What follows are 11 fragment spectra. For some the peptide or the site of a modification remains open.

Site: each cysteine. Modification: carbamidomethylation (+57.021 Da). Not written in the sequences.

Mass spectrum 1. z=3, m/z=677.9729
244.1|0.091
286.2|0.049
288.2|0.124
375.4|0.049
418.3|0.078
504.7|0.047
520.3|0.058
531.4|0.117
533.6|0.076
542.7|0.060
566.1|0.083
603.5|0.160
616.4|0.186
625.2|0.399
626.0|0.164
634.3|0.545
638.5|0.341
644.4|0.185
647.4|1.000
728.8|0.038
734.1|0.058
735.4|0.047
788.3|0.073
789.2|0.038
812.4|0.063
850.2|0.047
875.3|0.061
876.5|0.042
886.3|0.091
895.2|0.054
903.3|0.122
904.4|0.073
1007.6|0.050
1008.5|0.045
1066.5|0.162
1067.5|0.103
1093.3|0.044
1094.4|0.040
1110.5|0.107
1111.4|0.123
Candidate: NEFGQLGESFNEM[Oxidation]SASLR
Confidence: high, 90%
Lower-ranked matches: none found
Mods: oxidation on M13
Explained intensity: 15%
Bonds covered: 5 of 17
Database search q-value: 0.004
Neutral mass: 2030.897 Da
Explained peaks: [(244.1, "b2"), (288.2, "y2"), (375.4, "y3"), (603.5, "b11-H2O++"), (728.8, "y13++"), (812.4, "y15-H2O++"), (875.3, "b8"), (876.5, "b8 isotope"), (886.3, "y16-H2O++ or y16-NH3++"), (895.2, "y16++")]

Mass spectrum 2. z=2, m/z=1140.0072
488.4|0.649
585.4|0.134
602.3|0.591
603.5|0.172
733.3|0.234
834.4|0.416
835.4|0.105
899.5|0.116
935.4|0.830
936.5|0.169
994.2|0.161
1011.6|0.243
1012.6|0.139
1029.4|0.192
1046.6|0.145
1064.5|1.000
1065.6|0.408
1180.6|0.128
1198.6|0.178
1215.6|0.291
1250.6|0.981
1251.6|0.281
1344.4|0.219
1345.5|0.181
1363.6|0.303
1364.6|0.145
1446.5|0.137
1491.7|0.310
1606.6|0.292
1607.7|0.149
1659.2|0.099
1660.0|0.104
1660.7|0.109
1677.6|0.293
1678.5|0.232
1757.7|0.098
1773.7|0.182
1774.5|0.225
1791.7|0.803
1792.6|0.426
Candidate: GLGEMNADQLWETTMNPESR
Confidence: very high, 99%
Lower-ranked matches: none found
Mods: none
Explained intensity: 87%
Bonds covered: 9 of 19
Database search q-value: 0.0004
Neutral mass: 2278.000 Da
Explained peaks: [(488.4, "y4 or b5"), (585.4, "b6-NH3 or y5-NH3"), (602.3, "y5 or b6"), (733.3, "y6"), (834.4, "y7"), (835.4, "y7 isotope"), (899.5, "b9-NH3"), (935.4, "y8"), (936.5, "y8 isotope"), (1011.6, "b10-H2O"), (1012.6, "b10-H2O isotope"), (1029.4, "b10"), (1064.5, "y9"), (1065.6, "y9 isotope"), (1198.6, "b11-NH3"), (1215.6, "b11"), (1250.6, "y10"), (1251.6, "y10 isotope"), (1344.4, "b12"), (1345.5, "b12 isotope"), (1363.6, "y11"), (1364.6, "y11 isotope"), (1491.7, "y12"), (1606.6, "y13"), (1607.7, "y13 isotope"), (1660.7, "b15-NH3 or y14-NH3"), (1677.6, "b15 or y14"), (1773.7, "b16-H2O or y15-H2O"), (1791.7, "y15"), (1792.6, "y15 isotope")]

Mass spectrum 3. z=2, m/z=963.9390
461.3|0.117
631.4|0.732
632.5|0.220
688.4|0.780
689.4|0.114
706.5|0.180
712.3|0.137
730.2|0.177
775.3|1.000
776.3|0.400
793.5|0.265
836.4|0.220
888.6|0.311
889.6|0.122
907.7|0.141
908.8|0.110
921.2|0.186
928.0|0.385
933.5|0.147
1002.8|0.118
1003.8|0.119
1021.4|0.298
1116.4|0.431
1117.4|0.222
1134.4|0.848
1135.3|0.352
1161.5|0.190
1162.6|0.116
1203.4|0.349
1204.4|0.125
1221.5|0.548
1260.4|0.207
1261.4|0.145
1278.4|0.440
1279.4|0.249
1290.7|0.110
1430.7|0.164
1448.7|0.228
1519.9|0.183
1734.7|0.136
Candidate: no peptide assigned
Neutral mass: 1925.863 Da

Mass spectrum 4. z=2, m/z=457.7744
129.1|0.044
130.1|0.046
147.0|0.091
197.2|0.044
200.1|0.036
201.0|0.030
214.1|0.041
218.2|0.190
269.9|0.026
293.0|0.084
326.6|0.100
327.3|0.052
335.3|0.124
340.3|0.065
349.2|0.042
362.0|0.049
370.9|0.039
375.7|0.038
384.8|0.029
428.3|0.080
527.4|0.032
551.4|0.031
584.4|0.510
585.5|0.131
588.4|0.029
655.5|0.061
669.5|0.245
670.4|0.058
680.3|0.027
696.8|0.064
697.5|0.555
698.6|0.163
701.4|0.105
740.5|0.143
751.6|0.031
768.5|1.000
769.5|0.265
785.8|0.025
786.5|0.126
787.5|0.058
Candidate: GRLEQIAK
Confidence: moderate, 75%
Lower-ranked matches: none found
Neutral mass: 913.534 Da
Explained peaks: [(129.1, "y1-H2O"), (130.1, "y1-NH3"), (147.0, "y1"), (197.2, "b2-NH3"), (214.1, "b2"), (218.2, "y2"), (293.0, "b5++"), (327.3, "b3"), (428.3, "a4"), (584.4, "b5"), (585.5, "b5 isotope"), (588.4, "y5"), (669.5, "a6"), (680.3, "b6-NH3"), (697.5, "b6"), (698.6, "b6 isotope"), (701.4, "y6"), (740.5, "a7"), (751.6, "b7-NH3"), (768.5, "b7"), (769.5, "b7 isotope")]

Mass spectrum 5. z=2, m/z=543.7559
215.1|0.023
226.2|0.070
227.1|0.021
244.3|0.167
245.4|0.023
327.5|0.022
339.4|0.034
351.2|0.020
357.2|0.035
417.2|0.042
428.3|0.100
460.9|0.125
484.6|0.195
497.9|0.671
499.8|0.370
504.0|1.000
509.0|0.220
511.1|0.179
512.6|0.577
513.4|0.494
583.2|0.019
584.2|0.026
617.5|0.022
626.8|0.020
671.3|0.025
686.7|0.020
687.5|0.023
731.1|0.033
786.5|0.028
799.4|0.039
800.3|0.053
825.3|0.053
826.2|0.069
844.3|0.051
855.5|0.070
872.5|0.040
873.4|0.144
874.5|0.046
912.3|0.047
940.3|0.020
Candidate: unidentified
Neutral mass: 1085.497 Da

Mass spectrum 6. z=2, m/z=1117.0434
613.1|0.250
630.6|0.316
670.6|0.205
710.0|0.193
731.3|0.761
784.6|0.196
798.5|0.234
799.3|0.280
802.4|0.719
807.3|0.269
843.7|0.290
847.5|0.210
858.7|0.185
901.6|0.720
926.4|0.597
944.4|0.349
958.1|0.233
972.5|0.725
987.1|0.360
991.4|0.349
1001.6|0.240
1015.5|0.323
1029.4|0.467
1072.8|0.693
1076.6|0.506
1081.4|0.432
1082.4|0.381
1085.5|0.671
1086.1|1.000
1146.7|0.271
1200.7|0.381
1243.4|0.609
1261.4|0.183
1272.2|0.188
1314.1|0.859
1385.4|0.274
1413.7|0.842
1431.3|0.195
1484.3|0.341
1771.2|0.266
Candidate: no reliable match
Neutral mass: 2232.072 Da

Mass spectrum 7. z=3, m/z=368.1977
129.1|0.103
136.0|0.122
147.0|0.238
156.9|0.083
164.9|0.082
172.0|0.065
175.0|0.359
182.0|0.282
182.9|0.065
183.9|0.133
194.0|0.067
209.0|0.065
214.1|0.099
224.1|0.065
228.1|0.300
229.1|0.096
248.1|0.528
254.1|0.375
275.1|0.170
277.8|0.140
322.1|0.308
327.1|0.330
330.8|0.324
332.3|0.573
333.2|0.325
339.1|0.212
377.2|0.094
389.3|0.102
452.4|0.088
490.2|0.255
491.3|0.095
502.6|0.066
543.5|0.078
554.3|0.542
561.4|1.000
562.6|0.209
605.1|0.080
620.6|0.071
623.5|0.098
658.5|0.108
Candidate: unidentified
Neutral mass: 1101.571 Da

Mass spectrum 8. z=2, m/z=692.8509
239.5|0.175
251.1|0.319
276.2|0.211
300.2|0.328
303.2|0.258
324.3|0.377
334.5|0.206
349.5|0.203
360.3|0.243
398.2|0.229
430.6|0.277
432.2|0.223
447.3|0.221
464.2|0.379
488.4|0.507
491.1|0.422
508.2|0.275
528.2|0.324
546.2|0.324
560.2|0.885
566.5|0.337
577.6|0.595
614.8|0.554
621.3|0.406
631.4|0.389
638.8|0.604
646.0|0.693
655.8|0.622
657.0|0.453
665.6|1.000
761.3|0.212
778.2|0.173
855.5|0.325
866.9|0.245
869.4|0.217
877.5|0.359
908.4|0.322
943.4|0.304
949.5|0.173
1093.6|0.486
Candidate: unknown
Neutral mass: 1383.687 Da

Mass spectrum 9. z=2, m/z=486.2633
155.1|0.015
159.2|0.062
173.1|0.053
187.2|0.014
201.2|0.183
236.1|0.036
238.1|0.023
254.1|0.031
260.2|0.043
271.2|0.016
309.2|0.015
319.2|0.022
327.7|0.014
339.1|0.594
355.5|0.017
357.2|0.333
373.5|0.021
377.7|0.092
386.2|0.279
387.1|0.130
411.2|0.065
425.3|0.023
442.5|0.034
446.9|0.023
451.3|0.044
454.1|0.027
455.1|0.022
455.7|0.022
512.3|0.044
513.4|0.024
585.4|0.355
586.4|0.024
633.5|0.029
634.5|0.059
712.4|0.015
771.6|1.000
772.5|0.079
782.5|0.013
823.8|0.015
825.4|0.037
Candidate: AEWPEVLK
Confidence: moderate, 65%
Lower-ranked matches: none found
Neutral mass: 970.512 Da
Explained peaks: [(159.2, "imm. W"), (173.1, "a2"), (201.2, "b2"), (260.2, "y2"), (386.2, "y6++"), (585.4, "y5"), (586.4, "y5 isotope"), (712.4, "b6"), (771.6, "y6"), (772.5, "y6 isotope"), (825.4, "b7")]

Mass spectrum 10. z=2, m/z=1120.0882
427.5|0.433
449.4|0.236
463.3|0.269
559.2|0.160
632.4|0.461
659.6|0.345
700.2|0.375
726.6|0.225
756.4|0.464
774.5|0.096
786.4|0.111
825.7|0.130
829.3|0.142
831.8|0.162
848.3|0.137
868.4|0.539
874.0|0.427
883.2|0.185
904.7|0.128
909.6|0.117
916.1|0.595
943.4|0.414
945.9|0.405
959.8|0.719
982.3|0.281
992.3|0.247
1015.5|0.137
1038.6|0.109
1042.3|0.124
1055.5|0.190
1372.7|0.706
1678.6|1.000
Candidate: none found
Neutral mass: 2238.162 Da

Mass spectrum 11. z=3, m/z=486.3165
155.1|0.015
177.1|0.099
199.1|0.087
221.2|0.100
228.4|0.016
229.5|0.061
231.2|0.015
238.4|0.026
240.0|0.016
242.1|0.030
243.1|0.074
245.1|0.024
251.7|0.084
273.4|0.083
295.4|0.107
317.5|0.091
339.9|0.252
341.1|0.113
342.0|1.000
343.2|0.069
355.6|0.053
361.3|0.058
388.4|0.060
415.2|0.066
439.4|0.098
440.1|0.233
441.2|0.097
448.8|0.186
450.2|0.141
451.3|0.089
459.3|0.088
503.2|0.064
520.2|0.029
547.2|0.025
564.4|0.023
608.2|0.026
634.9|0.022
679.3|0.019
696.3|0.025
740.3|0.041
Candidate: no reliable match
Neutral mass: 1455.928 Da

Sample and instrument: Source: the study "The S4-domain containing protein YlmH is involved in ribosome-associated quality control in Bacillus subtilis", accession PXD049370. The sample derives from Bacillus subtilis subsp. subtilis str. 168. FLAG-tagged protein pulled down with anti-FLAG M2 beads from LB-grown cells, SDS-PAGE, in-gel trypsin digestion, C18 cleanup; Easy-nLC 1200, 50 cm C18 column, 60 min gradient, Q Exactive Plus, HCD, label-free. Proteins were proteolysed with trypsin. MS/MS acquired on Q Exactive Plus. Fragment masses are of low resolution, good to about 0.5 m/z.